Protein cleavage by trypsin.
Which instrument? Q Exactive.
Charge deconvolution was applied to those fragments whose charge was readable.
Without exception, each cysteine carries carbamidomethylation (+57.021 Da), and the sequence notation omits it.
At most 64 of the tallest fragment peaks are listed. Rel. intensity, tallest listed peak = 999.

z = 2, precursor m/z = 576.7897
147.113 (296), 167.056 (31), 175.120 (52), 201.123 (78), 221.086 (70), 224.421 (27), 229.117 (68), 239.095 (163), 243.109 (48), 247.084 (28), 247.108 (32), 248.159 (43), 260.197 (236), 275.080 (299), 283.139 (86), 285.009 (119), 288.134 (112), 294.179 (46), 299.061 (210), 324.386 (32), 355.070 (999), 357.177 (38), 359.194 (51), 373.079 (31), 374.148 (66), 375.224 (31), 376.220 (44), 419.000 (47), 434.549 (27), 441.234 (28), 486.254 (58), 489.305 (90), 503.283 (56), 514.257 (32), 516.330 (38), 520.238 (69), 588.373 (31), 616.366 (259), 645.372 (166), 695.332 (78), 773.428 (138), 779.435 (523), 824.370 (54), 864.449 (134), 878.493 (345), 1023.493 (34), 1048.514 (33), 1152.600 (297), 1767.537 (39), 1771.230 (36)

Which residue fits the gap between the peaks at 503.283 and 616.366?
Spacing 113.083 -> leucine or isoleucine (L/I), residue mass 113.084.

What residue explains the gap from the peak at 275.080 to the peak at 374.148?
Spacing 99.068 -> valine (V), residue mass 99.068.

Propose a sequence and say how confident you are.
NCVYLQDIK (confidence 0.99)

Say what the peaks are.
ion	m/z
y1	147.11
y2	260.20
y3	375.22
y4	503.28
y5	616.37
y6	779.44
y7	878.49
b2	275.08
b3	374.15
y4-NH3	486.25
a2	247.08
internal LQD	357.18
internal VYL	376.22
internal YLQD	520.24

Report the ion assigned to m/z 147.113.
What appears at m/z 147.113 is y1, namely the last residue (K), charge 1+.

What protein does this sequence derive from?
Coatomer subunit beta (copb-1, Q9TYL9), residues 824 to 832.